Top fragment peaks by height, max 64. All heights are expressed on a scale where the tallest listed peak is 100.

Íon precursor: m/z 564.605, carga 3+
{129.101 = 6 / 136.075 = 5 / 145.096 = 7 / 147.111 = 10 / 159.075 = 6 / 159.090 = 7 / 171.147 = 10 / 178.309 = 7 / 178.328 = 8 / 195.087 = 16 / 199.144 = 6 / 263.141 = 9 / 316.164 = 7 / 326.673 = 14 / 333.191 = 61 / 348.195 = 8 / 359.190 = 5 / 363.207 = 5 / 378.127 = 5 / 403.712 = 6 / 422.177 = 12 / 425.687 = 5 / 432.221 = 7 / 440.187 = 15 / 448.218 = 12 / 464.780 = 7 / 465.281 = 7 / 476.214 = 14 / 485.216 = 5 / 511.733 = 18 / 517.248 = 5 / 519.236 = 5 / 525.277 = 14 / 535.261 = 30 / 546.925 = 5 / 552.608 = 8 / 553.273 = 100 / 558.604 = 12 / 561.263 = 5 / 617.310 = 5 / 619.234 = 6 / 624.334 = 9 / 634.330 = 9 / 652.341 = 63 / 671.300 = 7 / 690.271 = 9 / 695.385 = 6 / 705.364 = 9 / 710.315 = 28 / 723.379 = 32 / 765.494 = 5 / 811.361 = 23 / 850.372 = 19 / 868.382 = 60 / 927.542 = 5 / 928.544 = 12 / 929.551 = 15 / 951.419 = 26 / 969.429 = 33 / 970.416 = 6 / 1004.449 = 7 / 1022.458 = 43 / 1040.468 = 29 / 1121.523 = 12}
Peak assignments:
- y1 +K, 147.111
- y2 +W, 333.191
- y3 +D, 448.218
- y5 +FD, 710.315
- y6 +T, 811.361
- y7 +G, 868.382
- y8 +T, 969.429
- y8 2+, 485.216
- y9 +A, 1040.468
- b2 +GH, 195.087
- b5 +GST, 440.187
- b6 +I, 553.273
- b7 +V, 652.341
- b7 2+, 326.673
- b8 +A, 723.379
- y1-H2O, 129.101
- y2-NH3, 316.164
- y7-H2O, 850.372
- y7-H2O 2+, 425.687
- y8-H2O, 951.419
- y8-H2O 2+, 476.214
- y9-H2O, 1022.458
- y9-H2O 2+, 511.733
- y10-H2O, 1121.523
- y10-H2O 2+, 561.263
- b5-H2O, 422.177
- b6-H2O, 535.261
- b7-H2O, 634.330
- b8-H2O, 705.364
- b9-H2O 2+, 403.712
- b10-H2O 2+, 432.221
- b14-H2O 2+, 671.300
- a6, 525.277
- a8, 695.385
- p-H2O 3+, 558.604
- int. TG, 159.075
- int. GSTI, 359.190
- int. FDD, 378.127
- immonium W, 159.090
Top hit: GHGSTIVATGTFDDWK
Probability: 99%
Modified residues: none; Intensity explained: 82%; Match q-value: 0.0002; Residues the ladder does not order: G1-H2, G3-T5, F12-D13

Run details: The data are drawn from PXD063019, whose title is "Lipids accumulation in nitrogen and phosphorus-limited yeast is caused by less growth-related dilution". The study covers Yarrowia lipolytica and Rhodotorula toruloides. The sample: strain: IFO0880; material: cells; method: label-free data-dependent acquisition, Orbitrap Fusion Lumos. Cleaved with trypsin. Fragmentation type: HCD.